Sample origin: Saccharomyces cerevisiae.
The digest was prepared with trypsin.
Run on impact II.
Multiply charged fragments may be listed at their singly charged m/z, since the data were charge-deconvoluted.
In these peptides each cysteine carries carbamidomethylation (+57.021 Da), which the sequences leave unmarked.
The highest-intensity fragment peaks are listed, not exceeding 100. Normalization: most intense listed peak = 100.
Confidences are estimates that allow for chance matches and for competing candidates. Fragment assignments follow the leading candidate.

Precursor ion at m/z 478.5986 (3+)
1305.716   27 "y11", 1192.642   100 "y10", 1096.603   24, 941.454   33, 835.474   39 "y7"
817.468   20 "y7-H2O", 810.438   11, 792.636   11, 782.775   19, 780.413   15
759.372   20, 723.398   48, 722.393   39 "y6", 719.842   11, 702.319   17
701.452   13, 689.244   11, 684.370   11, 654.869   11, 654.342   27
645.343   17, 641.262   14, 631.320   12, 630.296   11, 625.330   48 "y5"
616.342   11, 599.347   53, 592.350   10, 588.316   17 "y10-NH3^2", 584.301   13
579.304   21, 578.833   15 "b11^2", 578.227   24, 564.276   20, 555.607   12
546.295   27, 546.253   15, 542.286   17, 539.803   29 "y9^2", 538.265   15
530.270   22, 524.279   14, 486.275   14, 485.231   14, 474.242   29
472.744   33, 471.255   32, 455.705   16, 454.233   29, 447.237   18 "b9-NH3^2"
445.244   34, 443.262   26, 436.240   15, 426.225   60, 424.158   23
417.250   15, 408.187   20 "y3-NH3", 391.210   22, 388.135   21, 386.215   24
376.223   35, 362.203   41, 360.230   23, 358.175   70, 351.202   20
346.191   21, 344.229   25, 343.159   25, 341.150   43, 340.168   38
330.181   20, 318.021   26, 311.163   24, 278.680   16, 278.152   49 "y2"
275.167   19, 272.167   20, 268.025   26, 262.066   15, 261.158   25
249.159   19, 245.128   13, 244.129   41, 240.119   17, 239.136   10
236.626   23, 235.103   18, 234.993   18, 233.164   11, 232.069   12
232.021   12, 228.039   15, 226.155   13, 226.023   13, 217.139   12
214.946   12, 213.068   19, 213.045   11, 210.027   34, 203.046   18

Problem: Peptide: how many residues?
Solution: 13 residues in total.

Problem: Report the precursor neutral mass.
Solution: M = (m/z − 1.00728) × 3 = 1432.774 Da.

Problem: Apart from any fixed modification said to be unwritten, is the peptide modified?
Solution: No, none.

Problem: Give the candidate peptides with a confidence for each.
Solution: GAINDKLPTVFMK
Match probability: 0.99
Other possibilities: n/a

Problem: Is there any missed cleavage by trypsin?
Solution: missed=1; after K6.

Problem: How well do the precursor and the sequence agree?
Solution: With a calculated m/z of 478.5989, the error comes to -0.6 ppm.

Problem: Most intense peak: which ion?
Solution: The ion y10 gives the peak at m/z 1192.642; it corresponds to the last 10 residues (NDKLPTVFMK), charge 1+.